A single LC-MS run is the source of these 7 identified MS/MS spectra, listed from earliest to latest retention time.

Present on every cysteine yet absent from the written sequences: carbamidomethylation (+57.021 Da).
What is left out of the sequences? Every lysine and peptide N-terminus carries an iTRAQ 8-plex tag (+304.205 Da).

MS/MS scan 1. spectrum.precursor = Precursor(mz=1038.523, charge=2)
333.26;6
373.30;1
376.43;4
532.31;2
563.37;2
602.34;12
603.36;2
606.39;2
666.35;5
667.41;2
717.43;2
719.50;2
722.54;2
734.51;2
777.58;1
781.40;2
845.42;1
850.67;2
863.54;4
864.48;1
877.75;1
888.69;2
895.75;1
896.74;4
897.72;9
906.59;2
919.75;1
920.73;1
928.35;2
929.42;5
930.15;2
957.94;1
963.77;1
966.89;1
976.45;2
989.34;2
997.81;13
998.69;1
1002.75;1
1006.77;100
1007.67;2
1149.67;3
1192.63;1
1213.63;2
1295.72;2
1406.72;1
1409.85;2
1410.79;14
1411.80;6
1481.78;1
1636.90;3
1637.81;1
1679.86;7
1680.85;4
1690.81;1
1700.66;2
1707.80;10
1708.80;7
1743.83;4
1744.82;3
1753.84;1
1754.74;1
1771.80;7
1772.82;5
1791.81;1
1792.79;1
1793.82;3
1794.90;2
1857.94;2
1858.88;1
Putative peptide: ATEQEKDAM(+15.99)DSAR [90%]
Modified residues: oxidation on M9; Intensity explained: 17%; Measured neutral mass: 2075.031 Da; Order not shown by the fragments: T2-E3, Q4-E5, K6-D7, A8-D10, S11-R13
Peak annotations:
| m/z | ion |
|---|---|
| 333.26 | y(3) |
| 376.43 | b(1) |
| 606.39 | b(3) |
| 666.35 | y(6) |
| 667.41 | y(6) isotope |
| 863.54 | b(5) |
| 864.48 | b(5) isotope |
| 1410.79 | b(7) |
| 1411.80 | b(7) isotope |
| 1743.83 | b(10) |
| 1744.82 | b(10) isotope |

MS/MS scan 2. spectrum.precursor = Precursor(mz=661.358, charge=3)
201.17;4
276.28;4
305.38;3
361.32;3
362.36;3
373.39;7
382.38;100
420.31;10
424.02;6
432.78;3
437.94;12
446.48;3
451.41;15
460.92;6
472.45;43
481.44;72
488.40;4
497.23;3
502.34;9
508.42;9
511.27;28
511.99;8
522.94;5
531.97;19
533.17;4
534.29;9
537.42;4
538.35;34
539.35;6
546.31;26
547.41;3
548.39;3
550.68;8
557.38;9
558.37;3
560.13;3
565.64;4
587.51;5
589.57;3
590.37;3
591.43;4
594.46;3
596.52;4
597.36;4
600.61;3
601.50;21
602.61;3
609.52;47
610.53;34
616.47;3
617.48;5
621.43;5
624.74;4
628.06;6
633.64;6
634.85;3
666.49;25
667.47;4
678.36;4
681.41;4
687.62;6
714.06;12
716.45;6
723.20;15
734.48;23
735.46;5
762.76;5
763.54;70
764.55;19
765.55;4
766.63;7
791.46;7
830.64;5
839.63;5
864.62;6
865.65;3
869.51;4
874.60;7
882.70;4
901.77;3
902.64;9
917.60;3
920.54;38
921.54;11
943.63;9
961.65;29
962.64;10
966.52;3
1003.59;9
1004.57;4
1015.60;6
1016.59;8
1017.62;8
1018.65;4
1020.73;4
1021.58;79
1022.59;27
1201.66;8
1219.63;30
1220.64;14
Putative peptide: GGDSIGETPTPGASK [99%]
Modified residues: only the fixed ones; Intensity explained: 72%; Measured neutral mass: 1981.052 Da; Order not shown by the fragments: G2-D3
Peak annotations:
| m/z | ion |
|---|---|
| 362.36 | b(1) |
| 382.38 | y(5)++ |
| 451.41 | y(1) |
| 472.45 | y(7)-H2O++ |
| 481.44 | y(7)++ |
| 502.34 | b(8)-H2O++ |
| 511.27 | b(8)++ |
| 531.97 | y(8)++ |
| 534.29 | b(3) |
| 538.35 | y(2) |
| 539.35 | y(2) isotope |
| 591.43 | y(3)-H2O |
| 596.52 | y(9)++ |
| 601.50 | b(10)-H2O++ |
| 609.52 | y(3) |
| 621.43 | b(4) |
| 666.49 | y(4) |
| 667.47 | y(4) isotope |
| 681.41 | y(11)++ |
| 714.06 | b(13)-H2O++ |
| 723.20 | b(13)++ |
| 734.48 | b(5) |
| 735.46 | b(5) isotope |
| 763.54 | y(5) |
| 764.55 | y(5) isotope |
| 791.46 | b(6) |
| 864.62 | y(6) |
| 865.65 | y(6) isotope |
| 920.54 | b(7) |
| 921.54 | b(7) isotope |
| 943.63 | y(7)-H2O |
| 961.65 | y(7) |
| 962.64 | y(7) isotope |
| 1003.59 | b(8)-H2O |
| 1004.57 | b(8)-H2O isotope |
| 1021.58 | b(8) |
| 1022.59 | b(8) isotope |
| 1201.66 | b(10)-H2O |
| 1219.63 | b(10) |
| 1220.64 | b(10) isotope |

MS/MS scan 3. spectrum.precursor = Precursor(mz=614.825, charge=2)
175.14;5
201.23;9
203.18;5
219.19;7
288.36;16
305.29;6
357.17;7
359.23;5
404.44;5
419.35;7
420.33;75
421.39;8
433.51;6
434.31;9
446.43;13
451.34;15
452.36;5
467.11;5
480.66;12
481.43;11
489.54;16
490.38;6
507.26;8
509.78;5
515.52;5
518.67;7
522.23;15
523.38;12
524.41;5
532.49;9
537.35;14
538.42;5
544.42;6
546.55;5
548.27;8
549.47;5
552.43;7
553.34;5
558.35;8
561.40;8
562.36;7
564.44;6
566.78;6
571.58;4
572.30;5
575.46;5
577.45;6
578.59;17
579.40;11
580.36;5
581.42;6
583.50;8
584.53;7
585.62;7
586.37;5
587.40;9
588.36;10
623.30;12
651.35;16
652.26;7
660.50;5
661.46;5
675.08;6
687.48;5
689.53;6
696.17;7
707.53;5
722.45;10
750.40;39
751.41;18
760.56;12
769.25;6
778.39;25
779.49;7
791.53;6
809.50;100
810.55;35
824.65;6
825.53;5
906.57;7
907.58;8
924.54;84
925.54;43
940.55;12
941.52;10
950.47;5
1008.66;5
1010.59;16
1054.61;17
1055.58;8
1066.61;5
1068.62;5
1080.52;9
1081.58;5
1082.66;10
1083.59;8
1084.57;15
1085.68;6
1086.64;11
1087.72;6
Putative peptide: DSVTAFER [99%]
Modified residues: only the fixed ones; Intensity explained: 35%; Measured neutral mass: 1227.635 Da; Order not shown by the fragments: F6-E7
Peak annotations:
| m/z | ion |
|---|---|
| 175.14 | y(1) |
| 420.33 | b(1) |
| 421.39 | b(1) isotope |
| 434.31 | y(3)-NH3 |
| 451.34 | y(3) |
| 452.36 | y(3) isotope |
| 507.26 | b(2) |
| 522.23 | y(4) |
| 588.36 | b(3)-H2O |
| 623.30 | y(5) |
| 707.53 | b(4) |
| 722.45 | y(6) |
| 760.56 | b(5)-H2O |
| 778.39 | b(5) |
| 779.49 | b(5) isotope |
| 791.53 | y(7)-H2O |
| 809.50 | y(7) |
| 810.55 | y(7) isotope |
| 907.58 | b(6)-H2O |
| 1054.61 | b(7) |
| 1055.58 | b(7) isotope |

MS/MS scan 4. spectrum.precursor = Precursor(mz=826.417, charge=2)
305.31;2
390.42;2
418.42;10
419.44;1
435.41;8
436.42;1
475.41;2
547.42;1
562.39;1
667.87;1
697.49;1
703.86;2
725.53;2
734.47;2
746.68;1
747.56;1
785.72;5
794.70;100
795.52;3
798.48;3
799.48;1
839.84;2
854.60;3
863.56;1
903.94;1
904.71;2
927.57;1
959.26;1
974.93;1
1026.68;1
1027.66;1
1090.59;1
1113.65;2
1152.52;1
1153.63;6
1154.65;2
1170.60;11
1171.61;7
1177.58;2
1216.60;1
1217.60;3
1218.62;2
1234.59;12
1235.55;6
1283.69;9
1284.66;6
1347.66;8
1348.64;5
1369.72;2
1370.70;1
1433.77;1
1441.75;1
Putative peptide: IGSYETM(+15.99)DLFR [99%]
Modified residues: oxidation on M7; Intensity explained: 20%; Measured neutral mass: 1650.819 Da; Order not shown by the fragments: S3-Y4, T6-D8, L9-R11
Peak annotations:
| m/z | ion |
|---|---|
| 390.42 | a(1) |
| 418.42 | b(1) |
| 419.44 | b(1) isotope |
| 435.41 | y(3) |
| 436.42 | y(3) isotope |
| 475.41 | b(2) |
| 725.53 | b(4) |
| 798.48 | y(6) |
| 799.48 | y(6) isotope |
| 854.60 | b(5) |
| 1234.59 | y(10) |
| 1235.55 | y(10) isotope |

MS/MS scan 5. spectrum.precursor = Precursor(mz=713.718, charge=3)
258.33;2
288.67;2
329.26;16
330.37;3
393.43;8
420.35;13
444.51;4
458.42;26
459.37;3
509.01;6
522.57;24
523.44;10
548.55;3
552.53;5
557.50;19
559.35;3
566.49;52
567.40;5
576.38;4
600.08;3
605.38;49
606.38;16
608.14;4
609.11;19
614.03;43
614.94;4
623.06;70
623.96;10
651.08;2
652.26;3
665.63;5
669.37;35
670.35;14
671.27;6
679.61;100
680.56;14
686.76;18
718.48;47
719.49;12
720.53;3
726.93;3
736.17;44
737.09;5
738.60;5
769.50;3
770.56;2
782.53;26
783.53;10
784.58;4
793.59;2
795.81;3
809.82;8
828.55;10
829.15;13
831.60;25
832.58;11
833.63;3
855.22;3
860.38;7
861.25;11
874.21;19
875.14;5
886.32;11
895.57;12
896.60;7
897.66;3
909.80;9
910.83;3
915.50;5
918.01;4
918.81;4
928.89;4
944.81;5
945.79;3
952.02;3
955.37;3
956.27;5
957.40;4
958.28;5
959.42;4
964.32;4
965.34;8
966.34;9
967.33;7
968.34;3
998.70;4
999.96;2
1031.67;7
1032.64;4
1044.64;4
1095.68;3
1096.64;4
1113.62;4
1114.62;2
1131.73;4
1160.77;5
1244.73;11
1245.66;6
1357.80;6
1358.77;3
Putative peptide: DRPIEESLLLFEAM(+15.99)R [99%]
Modified residues: oxidation on M14; Intensity explained: 49%; Measured neutral mass: 2138.132 Da; Order not shown by the fragments: P3-E5, M14-R15
Peak annotations:
| m/z | ion |
|---|---|
| 420.35 | b(1) |
| 458.42 | b(5)++ |
| 557.50 | b(7)-H2O++ |
| 566.49 | b(7)++ |
| 576.38 | b(2) |
| 614.03 | b(8)-H2O++ |
| 623.06 | b(8)++ |
| 669.37 | y(5) |
| 670.35 | y(5) isotope |
| 679.61 | b(9)++ |
| 736.17 | b(10)++ |
| 769.50 | b(4)-NH3 |
| 782.53 | y(6) or y(13)++ |
| 809.82 | b(11)++ |
| 874.21 | b(12)++ |
| 895.57 | y(7) |
| 896.60 | y(7) isotope |
| 909.80 | b(13)++ |
| 1044.64 | b(6) |
| 1095.68 | y(9) |
| 1131.73 | b(7) |
| 1244.73 | b(8) |
| 1245.66 | b(8) isotope |
| 1357.80 | b(9) |
| 1358.77 | b(9) isotope |

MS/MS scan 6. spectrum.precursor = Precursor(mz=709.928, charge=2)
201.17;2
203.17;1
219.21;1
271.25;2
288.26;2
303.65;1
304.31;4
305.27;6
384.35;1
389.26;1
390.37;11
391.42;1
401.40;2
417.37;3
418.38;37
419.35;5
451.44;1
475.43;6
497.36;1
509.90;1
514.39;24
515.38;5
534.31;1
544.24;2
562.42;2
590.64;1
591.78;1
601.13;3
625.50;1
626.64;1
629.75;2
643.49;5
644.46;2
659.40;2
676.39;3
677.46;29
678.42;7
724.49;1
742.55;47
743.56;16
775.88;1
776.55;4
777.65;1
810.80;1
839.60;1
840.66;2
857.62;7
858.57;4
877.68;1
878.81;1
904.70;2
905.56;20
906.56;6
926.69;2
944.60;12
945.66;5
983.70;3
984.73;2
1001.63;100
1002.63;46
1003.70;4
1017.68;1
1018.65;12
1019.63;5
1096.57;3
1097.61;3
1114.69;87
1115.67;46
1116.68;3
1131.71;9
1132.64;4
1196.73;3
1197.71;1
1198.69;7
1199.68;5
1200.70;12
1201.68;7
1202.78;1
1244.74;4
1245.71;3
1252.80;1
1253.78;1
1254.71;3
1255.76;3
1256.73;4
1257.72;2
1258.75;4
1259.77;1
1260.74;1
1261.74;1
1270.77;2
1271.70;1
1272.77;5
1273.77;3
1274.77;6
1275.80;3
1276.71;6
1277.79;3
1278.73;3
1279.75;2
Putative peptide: IGSDVELLLR [99%]
Modified residues: only the fixed ones; Intensity explained: 59%; Measured neutral mass: 1417.841 Da; Order not shown by the fragments: none
Peak annotations:
| m/z | ion |
|---|---|
| 390.37 | a(1) |
| 418.38 | b(1) |
| 419.35 | b(1) isotope |
| 475.43 | b(2) |
| 514.39 | y(4) |
| 515.38 | y(4) isotope |
| 562.42 | b(3) |
| 643.49 | y(5) |
| 644.46 | y(5) isotope |
| 677.46 | b(4) |
| 678.42 | b(4) isotope |
| 742.55 | y(6) |
| 743.56 | y(6) isotope |
| 776.55 | b(5) |
| 777.65 | b(5) isotope |
| 857.62 | y(7) |
| 858.57 | y(7) isotope |
| 905.56 | b(6) |
| 906.56 | b(6) isotope |
| 944.60 | y(8) |
| 945.66 | y(8) isotope |
| 983.70 | y(9)-H2O |
| 1001.63 | y(9) |
| 1002.63 | y(9) isotope |
| 1018.65 | b(7) |
| 1019.63 | b(7) isotope |
| 1131.71 | b(8) |
| 1132.64 | b(8) isotope |
| 1244.74 | b(9) |
| 1245.71 | b(9) isotope |

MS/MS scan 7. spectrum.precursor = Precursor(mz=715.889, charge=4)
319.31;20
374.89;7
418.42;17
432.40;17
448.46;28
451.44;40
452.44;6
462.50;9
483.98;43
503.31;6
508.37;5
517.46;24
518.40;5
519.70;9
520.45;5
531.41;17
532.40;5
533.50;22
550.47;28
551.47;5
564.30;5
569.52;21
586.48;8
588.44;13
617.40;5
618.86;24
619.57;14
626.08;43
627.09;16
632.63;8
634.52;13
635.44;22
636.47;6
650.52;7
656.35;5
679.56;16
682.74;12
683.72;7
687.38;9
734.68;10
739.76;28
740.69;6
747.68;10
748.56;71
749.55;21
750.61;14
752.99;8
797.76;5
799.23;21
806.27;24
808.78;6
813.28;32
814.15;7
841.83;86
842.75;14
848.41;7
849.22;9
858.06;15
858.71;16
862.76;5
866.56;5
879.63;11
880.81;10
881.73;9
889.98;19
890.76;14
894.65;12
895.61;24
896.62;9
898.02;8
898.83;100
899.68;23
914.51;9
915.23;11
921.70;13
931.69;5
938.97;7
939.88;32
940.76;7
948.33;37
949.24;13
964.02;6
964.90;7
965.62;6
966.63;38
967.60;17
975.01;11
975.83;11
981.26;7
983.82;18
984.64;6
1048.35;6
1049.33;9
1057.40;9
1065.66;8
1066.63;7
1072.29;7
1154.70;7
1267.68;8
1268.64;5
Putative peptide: GDSALFAVNGFNILVDGGSDRK [99%]
Modified residues: only the fixed ones; Intensity explained: 47%; Measured neutral mass: 2859.527 Da; Order not shown by the fragments: G1-S3, V15-D16, G18-R21
Peak annotations:
| m/z | ion |
|---|---|
| 451.44 | y(1) |
| 452.44 | y(1) isotope |
| 462.50 | y(6)++ |
| 483.98 | b(7)++ |
| 564.30 | b(3) |
| 569.52 | y(8)++ |
| 617.40 | b(4)-H2O |
| 626.08 | y(9)++ |
| 635.44 | b(4) |
| 636.47 | b(4) isotope |
| 682.74 | y(10)++ |
| 739.76 | y(11)++ |
| 748.56 | b(5) |
| 806.27 | b(13)++ |
| 813.28 | y(12)++ |
| 841.83 | y(13)++ |
| 862.76 | b(14)++ |
| 866.56 | y(5) |
| 895.61 | b(6) |
| 896.62 | b(6) isotope |
| 898.83 | y(14)++ |
| 948.33 | y(15)++ |
| 966.63 | b(7) |
| 967.60 | b(7) isotope |
| 983.82 | y(16)++ |
| 1057.40 | y(17)++ |
| 1065.66 | b(8) |
| 1066.63 | b(8) isotope |

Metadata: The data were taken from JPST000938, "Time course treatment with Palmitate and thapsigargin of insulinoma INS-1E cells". The sample comes from Rattus rattus. Experimental condition: material: INS-1E insulinoma cells; strain: INS-1E. Digestion: trypsin. Instrument = LTQ Orbitrap Velos; fragmentation = CID. Fragment tolerance: 0.5 m/z.